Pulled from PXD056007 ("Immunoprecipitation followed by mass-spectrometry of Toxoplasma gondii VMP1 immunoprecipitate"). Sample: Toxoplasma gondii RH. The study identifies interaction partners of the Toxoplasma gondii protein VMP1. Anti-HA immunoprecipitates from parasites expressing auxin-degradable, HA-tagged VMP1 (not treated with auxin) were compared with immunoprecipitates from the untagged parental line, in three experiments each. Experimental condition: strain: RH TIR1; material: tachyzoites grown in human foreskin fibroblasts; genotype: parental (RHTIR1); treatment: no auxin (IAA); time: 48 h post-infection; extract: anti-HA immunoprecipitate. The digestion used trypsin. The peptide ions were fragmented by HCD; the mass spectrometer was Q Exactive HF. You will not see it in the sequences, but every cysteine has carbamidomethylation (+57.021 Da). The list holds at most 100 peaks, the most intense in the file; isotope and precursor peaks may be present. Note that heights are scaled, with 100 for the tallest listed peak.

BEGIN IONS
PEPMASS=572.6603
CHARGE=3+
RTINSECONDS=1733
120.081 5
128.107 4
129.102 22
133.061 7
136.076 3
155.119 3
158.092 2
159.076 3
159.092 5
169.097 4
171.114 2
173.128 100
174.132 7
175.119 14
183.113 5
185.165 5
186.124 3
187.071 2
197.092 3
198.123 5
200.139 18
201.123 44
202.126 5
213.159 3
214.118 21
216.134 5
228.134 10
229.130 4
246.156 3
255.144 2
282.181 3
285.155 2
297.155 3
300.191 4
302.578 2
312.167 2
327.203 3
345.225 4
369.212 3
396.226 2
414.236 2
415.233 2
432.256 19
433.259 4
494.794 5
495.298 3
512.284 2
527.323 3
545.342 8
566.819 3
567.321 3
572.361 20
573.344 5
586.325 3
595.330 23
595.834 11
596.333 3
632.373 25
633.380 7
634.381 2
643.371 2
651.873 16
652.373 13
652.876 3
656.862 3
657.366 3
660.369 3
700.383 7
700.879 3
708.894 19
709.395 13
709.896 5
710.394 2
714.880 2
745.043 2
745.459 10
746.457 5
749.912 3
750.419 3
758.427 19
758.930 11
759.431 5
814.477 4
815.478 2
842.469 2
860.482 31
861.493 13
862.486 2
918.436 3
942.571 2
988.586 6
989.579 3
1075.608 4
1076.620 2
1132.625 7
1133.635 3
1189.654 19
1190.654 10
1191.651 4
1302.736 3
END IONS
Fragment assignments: 175.12 = y1, 246.16 = y2, 345.23 = y3, 432.26 = y4, 545.34 = y5, 632.37 = y6, 745.46 = y7, 860.48 = y8, 988.59 = y9, 494.79 = y9 2+, 1075.61 = y10, 1132.63 = y11, 566.82 = y11 2+, 1189.65 = y12, 595.33 = y12 2+, 1302.74 = y13, 651.87 = y13 2+, 708.89 = y14 2+, 758.43 = y15 2+, 201.12 = b2, 300.19 = b3, 414.24 = b4, 527.32 = b5, 586.33 = b12 2+, 158.09 = y1-NH3, 229.13 = y2-NH3, 415.23 = y4-NH3, 842.47 = y8-H2O, 700.38 = y14-NH3 2+, 749.91 = y15-NH3 2+, 183.11 = b2-H2O, 282.18 = b3-H2O, 396.23 = b4-H2O, 173.13 = a2, 171.11 = int. LG, 185.17 = int. LV-CO, 186.12 = int. VN-CO, 198.12 = int. SK-H2O, 200.14 = int. NL-CO, 213.16 = int. LV, 214.12 = int. VN, 216.13 = int. SK, 228.13 = int. NL, 285.16 = int. NLG, 327.20 = int. LVN, 174.13 = a2 M+1, 202.13 = b2 M+1, 433.26 = y4 M+1, 495.30 = y9 2+ M+1, 567.32 = y11 2+ M+1, 595.83 = y12 2+ M+1, 596.33 = y12 2+ M+2, 633.38 = y6 M+1, 634.38 = y6 M+2, 652.37 = y13 2+ M+1, 652.88 = y13 2+ M+2, 700.88 = y14-NH3 2+ M+1, 709.40 = y14 2+ M+1, 709.90 = y14 2+ M+2, 710.39 = y14 2+ M+3, 746.46 = y7 M+1, 750.42 = y15-NH3 2+ M+1, 758.93 = y15 2+ M+1, 759.43 = y15 2+ M+2, 861.49 = y8 M+1, 1076.62 = y10 M+1, 1133.64 = y11 M+1, 1190.65 = y12 M+1, 1191.65 = y12 M+2
Peptide call: SLVNLGGSKS[Formyl]ISISVAR
ID confidence: good
Modified residues: formylation on S10
Molecular formula: C73H130N22O25
Calculated monoisotopic mass: 1714.9577 Da
Precursor error: +0.8 ppm
Matched intensity: 83%
Protein match: Keratin, type II cytoskeletal 1 (KRT1, P04264)
Position in protein: 66-82
Taxon: Homo sapiens
Neutral mass: 1714.959 Da